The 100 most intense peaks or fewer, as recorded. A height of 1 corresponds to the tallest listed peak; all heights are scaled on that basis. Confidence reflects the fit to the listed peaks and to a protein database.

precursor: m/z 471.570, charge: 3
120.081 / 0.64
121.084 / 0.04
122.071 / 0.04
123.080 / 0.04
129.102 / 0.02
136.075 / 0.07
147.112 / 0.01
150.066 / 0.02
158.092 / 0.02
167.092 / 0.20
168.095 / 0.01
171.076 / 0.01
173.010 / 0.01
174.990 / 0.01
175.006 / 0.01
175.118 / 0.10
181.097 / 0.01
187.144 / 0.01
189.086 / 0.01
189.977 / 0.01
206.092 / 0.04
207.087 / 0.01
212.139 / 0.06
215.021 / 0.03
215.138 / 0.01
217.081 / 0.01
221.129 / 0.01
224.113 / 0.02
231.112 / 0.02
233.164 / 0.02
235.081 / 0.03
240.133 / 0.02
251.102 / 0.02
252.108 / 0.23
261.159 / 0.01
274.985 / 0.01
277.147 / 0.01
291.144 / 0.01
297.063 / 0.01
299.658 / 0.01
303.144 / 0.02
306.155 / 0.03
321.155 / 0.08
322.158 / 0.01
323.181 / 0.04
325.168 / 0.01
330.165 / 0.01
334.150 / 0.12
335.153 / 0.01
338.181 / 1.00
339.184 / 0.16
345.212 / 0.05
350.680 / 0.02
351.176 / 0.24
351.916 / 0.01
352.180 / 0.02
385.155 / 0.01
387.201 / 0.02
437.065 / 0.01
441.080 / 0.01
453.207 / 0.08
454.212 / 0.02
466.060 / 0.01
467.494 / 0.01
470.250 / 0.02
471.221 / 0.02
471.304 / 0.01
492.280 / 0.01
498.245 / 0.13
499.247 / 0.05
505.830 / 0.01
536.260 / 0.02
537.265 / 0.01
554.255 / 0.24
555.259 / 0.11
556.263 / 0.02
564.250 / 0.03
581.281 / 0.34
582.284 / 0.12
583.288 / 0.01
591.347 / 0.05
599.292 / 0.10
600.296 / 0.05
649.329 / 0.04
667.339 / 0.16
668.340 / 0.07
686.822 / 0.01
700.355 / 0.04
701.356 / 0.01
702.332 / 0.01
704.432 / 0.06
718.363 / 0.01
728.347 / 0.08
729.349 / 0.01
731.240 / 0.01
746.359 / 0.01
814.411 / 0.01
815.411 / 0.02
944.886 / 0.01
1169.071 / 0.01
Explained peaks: 120.081 immonium F; 121.084 immonium F+i; 136.075 immonium Y; 158.092 y1-NH3; 167.092 a1; 168.095 a1+i; 175.118 y1; 187.144 int. LT-CO; 189.086 int. TD-CO; 215.138 int. LT; 217.081 int. TD; 224.113 a2; 233.164 int. FL-CO; 252.108 b2; 261.159 int. FL; 291.144 b5-H2O(2+); 321.155 y2-NH3; 322.158 y2-NH3+i; 323.181 a3; 325.168 y5-H2O(2+); 330.165 int. LTD; 338.181 y2; 339.184 y2+i; 351.176 b3; 352.180 b3+i; 453.207 y3; 454.212 y3+i; 470.250 a4; 498.245 b4; 499.247 b4+i; 554.255 y4; 555.259 y4+i; 556.263 y4+2i; 581.281 b5-H2O; 582.284 b5-H2O+i; 583.288 b5-H2O+2i; 599.292 b5; 600.296 b5+i; 649.329 y5-H2O; 667.339 y5; 668.340 y5+i; 718.363 a6; 728.347 b6-H2O; 729.349 b6-H2O+i; 746.359 b6; 814.411 y6
Best candidate: H(cam)GVFTFLTDYR, low, 45%; or (cam)-HGVFTFLTDYR, very low, 30%
The fragments leave the site open.

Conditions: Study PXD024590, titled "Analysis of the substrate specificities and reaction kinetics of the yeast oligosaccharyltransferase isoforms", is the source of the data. The origin of the sample is Saccharomyces cerevisiae. Sample conditions: strain: BY4742 derivative; material: purified oligosaccharyltransferase complex; genotype: OST3 complex only (ost6 deletion, OST3 overexpression, OST4-1D4 tag); extract: tryptic peptides, EndoH deglycosylated. For digestion, trypsin was used. Setup: Q Exactive, HCD.